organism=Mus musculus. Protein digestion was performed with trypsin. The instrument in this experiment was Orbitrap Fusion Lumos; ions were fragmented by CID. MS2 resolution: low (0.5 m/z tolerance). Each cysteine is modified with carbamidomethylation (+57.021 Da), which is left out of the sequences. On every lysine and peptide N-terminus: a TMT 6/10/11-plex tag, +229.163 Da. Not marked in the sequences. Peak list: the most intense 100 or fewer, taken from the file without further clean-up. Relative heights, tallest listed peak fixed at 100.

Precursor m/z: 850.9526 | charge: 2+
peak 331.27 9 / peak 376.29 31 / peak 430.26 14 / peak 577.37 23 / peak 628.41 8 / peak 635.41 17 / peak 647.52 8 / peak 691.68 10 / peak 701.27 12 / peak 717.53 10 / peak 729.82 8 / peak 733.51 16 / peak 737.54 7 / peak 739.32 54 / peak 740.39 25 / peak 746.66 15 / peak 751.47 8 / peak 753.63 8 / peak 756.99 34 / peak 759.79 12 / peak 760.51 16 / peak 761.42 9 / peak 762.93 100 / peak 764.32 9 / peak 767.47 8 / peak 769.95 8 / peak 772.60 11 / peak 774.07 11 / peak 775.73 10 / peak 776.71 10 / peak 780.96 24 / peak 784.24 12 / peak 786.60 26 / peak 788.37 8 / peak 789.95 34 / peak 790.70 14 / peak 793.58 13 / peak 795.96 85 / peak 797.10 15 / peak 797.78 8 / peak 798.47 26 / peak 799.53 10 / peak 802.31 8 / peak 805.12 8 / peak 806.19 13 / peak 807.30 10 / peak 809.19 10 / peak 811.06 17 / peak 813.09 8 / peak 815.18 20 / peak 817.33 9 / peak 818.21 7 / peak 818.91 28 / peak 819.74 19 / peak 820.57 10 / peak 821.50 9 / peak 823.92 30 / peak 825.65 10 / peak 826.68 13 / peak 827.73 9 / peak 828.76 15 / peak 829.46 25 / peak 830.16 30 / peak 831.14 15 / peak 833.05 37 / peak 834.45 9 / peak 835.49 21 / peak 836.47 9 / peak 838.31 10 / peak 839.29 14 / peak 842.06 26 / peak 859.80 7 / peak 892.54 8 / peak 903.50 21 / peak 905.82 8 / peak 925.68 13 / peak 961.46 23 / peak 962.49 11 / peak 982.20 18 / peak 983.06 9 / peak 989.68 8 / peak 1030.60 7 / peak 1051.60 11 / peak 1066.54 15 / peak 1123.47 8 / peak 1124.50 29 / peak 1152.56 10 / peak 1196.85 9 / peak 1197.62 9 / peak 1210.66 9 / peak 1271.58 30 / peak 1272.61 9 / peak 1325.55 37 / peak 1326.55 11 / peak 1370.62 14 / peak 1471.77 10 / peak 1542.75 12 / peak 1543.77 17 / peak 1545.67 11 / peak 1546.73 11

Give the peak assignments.
331.27 b1, 376.29 y1, 430.26 b2, 577.37 b3, 635.41 y4, 740.39 b4, 798.47 y5, 799.53 y5 13C, 842.06 precursor-H2O++, 903.50 b5, 961.46 y6, 962.49 y6 13C, 1066.54 b6, 1123.47 b7, 1124.50 y7, 1210.66 b8, 1271.58 y8, 1272.61 y8 13C, 1325.55 b9, 1326.55 b9 13C, 1370.62 y9

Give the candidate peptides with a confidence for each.
TVFYYYGSDK
Chance of being right: 99%

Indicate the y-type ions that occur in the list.
y1, y4, y5, y6, y7, y8 and y9.